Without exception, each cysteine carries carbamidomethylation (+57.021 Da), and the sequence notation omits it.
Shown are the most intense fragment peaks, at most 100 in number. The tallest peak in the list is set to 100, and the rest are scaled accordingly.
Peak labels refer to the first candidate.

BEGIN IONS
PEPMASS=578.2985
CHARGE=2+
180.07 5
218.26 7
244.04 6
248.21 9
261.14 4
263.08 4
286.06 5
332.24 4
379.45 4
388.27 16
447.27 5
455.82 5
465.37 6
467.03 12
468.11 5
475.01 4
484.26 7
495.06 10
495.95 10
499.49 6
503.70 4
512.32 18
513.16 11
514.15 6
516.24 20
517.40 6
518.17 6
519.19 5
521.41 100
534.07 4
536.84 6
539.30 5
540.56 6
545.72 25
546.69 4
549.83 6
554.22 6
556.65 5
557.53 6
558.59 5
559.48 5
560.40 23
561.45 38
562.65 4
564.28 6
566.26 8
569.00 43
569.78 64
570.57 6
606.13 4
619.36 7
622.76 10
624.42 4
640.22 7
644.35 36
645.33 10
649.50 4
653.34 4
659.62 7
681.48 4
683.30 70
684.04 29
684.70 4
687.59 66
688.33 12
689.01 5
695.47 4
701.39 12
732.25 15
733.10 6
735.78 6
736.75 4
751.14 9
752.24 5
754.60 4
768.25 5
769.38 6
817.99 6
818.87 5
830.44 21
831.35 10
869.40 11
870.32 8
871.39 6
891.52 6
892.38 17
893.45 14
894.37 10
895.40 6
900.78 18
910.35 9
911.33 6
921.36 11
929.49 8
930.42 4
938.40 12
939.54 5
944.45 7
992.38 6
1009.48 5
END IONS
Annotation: y2+ 218.26 | y4+ 388.27 | a5+ 484.26 | b5+ 512.32 | y5+ 516.24 | y5+ M+1 517.40 | y9++ 521.41 | parent-H2O++ 569.00 | b6+ 640.22 | y6+ 644.35 | y6+ M+1 645.33 | b7+ 768.25 | y7+ 830.44 | y7+ M+1 831.35 | b9-NH3+ 921.36 | b9+ 938.40 | b9+ M+1 939.54 | y8+ 944.45 | b10+ 1009.48
Matches:
- GGPNWQQGLAK - 99%
Modifications: none
Elemental formula: C51H78N16O15
Monoisotopic mass: 1154.5833 Da
Matched intensity: 30%
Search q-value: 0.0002
Order not fixed by the main ion series: G8-L9

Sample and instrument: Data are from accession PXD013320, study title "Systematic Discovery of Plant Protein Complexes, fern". The material is from Ceratopteris richardii. The sample: run type: fraction series; material: frond extract; extract: native extract, size exclusion chromatography. The peptides result from digestion with trypsin. Spectrometer: Orbitrap Fusion. Expect fragment mass errors of up to 0.5 m/z.